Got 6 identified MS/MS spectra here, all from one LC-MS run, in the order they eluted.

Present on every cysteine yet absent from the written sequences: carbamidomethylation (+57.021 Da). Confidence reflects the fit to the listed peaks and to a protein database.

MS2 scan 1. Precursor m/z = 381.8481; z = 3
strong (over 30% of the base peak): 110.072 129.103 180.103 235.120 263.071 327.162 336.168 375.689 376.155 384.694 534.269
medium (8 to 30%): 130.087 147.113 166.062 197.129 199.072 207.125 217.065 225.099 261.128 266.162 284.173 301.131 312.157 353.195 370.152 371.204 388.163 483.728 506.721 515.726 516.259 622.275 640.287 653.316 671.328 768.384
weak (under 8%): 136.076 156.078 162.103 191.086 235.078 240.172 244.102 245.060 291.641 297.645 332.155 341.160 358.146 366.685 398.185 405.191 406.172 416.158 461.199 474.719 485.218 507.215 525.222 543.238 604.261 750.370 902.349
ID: IM[Oxidation]DPHYSHK [firm, 99%]
Fragment assignments: 147.113 = y1, 284.173 = y2, 371.204 = y3, 534.269 = y4, 671.328 = y5, 336.168 = y5++, 768.384 = y6, 384.694 = y6++, 515.726 = y8++, 261.128 = b2, 376.155 = b3, 129.103 = y1-H2O, 130.087 = y1-NH3, 266.162 = y2-H2O, 353.195 = y3-H2O, 516.259 = y4-H2O, 653.316 = y5-H2O, 327.162 = y5-H2O++, 750.370 = y6-H2O, 375.689 = y6-H2O++, 483.728 = y8-CH4SO++, 506.721 = y8-H2O++, 507.215 = y8-NH3++, 197.129 = b2-CH4SO, 312.157 = b3-CH4SO, 358.146 = b3-H2O, 207.125 = int. PH-CO, 225.099 = int. SH, 235.078 = int. M[Oxidation]D-CO, 235.120 = int. PH, 263.071 = int. M[Oxidation]D, 301.131 = int. HY, 370.152 = int. HYS-H2O, 388.163 = int. HYS, 398.185 = int. PHY, 485.218 = int. PHYS, 525.222 = int. HYSH, 622.275 = int. PHYSH, 110.072 = imm H, 136.076 = imm Y

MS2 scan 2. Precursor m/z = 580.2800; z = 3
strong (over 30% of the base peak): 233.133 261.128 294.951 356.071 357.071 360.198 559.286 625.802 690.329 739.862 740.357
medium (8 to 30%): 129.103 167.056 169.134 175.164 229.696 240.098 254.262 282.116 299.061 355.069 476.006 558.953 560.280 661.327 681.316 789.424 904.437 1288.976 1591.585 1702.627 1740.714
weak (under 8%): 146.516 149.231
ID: M[Oxidation]LVESGTTDKTSSPNR [good, 90%]
Fragment assignments: 560.280 = y5, 661.327 = y6, 789.424 = y7, 625.802 = y12++, 690.329 = y13++, 739.862 = y14++, 261.128 = b2, 360.198 = b3, 681.316 = y13-H2O++, 233.133 = a2, 558.953 = p-CH4SO+++, 740.357 = y14++ 13C

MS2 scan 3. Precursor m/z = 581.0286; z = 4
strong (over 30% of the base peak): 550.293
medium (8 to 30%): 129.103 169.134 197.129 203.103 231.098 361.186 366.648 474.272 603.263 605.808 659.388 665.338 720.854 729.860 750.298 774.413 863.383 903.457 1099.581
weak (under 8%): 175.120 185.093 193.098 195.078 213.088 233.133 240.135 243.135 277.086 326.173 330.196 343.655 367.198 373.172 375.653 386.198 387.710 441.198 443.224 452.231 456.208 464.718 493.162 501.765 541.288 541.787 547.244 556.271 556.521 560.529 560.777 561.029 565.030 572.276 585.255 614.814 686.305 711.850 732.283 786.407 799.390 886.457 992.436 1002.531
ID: KEDTEM[Oxidation]LETEPVEDGKLGER [firm, 99%]
Fragment assignments: 175.120 = y1, 361.186 = y3, 474.272 = y4, 659.388 = y6, 330.196 = y6++, 774.413 = y7, 387.710 = y7++, 903.457 = y8, 452.231 = y8++, 1002.531 = y9, 501.765 = y9++, 1099.581 = y10, 550.293 = y10++, 367.198 = y10+++, 614.814 = y11++, 665.338 = y12++, 729.860 = y13++, 786.407 = y14++, 373.172 = b3, 603.263 = b5, 750.298 = b6, 375.653 = b6++, 863.383 = b7, 992.436 = b8, 547.244 = b9++, 443.224 = y8-H2O++, 541.288 = y10-H2O++, 541.787 = y10-NH3++, 605.808 = y11-H2O++, 720.854 = y13-H2O++, 240.135 = b2-H2O, 456.208 = b4-H2O, 585.255 = b5-H2O, 686.305 = b6-CH4SO, 732.283 = b6-H2O, 366.648 = b6-H2O++, 799.390 = b7-CH4SO, 565.030 = p-CH4SO++++, 169.134 = int. PV-CO, 197.129 = int. PV, 203.103 = int. TE-CO, 213.088 = int. TE-H2O, 231.098 = int. TE, 243.135 = int. LE, 277.086 = int. EM[Oxidation], 326.173 = int. EPV, 441.198 = int. PVED, 493.162 = int. DTEM[Oxidation]

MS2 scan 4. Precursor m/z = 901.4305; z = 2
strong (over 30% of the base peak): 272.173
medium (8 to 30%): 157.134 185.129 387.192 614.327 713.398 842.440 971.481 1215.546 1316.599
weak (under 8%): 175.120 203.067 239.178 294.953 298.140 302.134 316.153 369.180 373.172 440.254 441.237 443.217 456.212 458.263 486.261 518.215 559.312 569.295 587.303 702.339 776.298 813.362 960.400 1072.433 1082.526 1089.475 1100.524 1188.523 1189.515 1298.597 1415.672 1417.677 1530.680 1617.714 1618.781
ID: ALSDVTDEEEVQVDPR [firm, 99%]
Fragment assignments: 175.120 = y1, 272.173 = y2, 614.327 = y5, 713.398 = y6, 842.440 = y7, 971.481 = y8, 1100.524 = y9, 1215.546 = y10, 1617.714 = y14, 185.129 = b2, 387.192 = b4, 486.261 = b5, 587.303 = b6, 702.339 = b7, 960.400 = b9, 1089.475 = b10, 1188.523 = b11, 1316.599 = b12, 1415.672 = b13, 1530.680 = b14, 1082.526 = y9-H2O, 369.180 = b4-H2O, 569.295 = b6-H2O, 813.362 = b8-H2O, 1298.597 = b12-H2O, 157.134 = a2, 458.263 = a5, 559.312 = a6, 203.067 = int. SD, 298.140 = int. LSD-H2O, 302.134 = int. SDV, 316.153 = int. LSD

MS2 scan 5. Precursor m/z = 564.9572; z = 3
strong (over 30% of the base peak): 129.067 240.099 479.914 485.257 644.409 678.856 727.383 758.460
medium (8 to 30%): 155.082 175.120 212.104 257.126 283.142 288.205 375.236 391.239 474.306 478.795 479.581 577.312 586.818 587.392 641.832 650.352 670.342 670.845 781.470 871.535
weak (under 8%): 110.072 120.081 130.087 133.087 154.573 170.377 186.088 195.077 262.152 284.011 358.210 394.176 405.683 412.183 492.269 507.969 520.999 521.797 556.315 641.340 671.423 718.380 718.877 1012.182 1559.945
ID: [Gln->pyro-Glu]-QQPGQEFNHGLVLSR [firm, 99%]
Fragment assignments: 175.120 = y1, 262.152 = y2, 375.236 = y3, 474.306 = y4, 587.392 = y5, 644.409 = y6, 781.470 = y7, 391.239 = y7++, 521.797 = y9++, 650.352 = y11++, 678.856 = y12++, 727.383 = y13++, 485.257 = y13+++, 240.099 = b2, 394.176 = b4, 358.210 = y3-NH3, 577.312 = y10-H2O++, 641.340 = y11-H2O++, 641.832 = y11-NH3++, 670.342 = y12-NH3++, 718.380 = y13-H2O++, 718.877 = y13-NH3++, 212.104 = a2, 155.082 = int. PG, 186.088 = int. GQ, 283.142 = int. QPG, 412.183 = int. PGQE, 110.072 = imm H, 120.081 = imm F

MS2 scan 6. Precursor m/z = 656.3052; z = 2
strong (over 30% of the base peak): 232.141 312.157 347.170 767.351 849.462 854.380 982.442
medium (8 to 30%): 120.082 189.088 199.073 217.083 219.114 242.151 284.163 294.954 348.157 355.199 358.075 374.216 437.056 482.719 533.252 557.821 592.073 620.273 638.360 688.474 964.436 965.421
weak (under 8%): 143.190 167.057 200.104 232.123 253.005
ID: DTLQSFSWN[Deamidated]GR [firm, 99%]
Fragment assignments: 232.141 = y2, 347.170 = y3, 533.252 = y4, 620.273 = y5, 767.351 = y6, 854.380 = y7, 982.442 = y8, 217.083 = b2, 965.421 = b8, 964.436 = y8-H2O, 482.719 = y8-H2O++, 199.073 = b2-H2O, 312.157 = b3-H2O, 189.088 = a2, 242.151 = int. LQ, 120.082 = imm F

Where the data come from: This one is from Homo sapiens. Protease: trypsin. Fragmentation by HCD.